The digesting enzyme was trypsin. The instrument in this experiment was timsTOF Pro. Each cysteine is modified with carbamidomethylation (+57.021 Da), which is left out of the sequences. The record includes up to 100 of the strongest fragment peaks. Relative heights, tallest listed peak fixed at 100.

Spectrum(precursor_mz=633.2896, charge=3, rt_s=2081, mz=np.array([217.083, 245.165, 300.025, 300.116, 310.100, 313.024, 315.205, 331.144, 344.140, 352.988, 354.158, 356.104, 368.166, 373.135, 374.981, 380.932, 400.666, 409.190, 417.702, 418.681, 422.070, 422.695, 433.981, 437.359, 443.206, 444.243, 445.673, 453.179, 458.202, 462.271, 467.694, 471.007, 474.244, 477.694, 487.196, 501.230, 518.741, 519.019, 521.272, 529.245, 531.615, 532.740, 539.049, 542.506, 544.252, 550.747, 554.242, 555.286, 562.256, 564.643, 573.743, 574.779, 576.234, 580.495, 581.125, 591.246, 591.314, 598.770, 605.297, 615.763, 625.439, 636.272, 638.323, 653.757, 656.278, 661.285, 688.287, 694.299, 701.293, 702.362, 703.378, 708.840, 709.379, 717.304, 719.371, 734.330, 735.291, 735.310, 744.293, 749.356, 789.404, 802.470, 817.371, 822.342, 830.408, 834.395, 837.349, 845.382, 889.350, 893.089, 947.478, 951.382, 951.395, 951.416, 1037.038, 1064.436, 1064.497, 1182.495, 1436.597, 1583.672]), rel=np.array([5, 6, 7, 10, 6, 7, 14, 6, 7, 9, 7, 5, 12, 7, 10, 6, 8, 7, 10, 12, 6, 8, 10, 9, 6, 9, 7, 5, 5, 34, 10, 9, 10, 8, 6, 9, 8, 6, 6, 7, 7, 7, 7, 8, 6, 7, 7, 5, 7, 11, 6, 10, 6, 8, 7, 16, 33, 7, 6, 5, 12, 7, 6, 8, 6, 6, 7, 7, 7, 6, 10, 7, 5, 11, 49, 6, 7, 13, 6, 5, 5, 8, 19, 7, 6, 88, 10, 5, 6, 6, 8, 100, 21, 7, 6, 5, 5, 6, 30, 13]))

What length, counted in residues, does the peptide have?
Residues: 16.

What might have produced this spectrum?
YEHGFTTDIDQEFAPK [0.99]

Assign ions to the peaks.
ion	m/z
b(8)	951.382
y(7)	834.395
y(6)	719.371
y(4)	462.271
y(5)	591.314
b(12)	1436.597
y(7)-NH3	817.371
y(3)	315.205
b(6)	735.310
b(13)	1583.672
b(7)²⁺	418.681
b(6)-H2O	717.304
y(8)²⁺	474.244
y(7)²⁺	417.702
y(8)	947.478
int. DQE	373.135
b(9)²⁺	532.740
y(7)-NH3²⁺	409.190
int. HGFT	443.206
b(4)	487.196
int. TD	217.083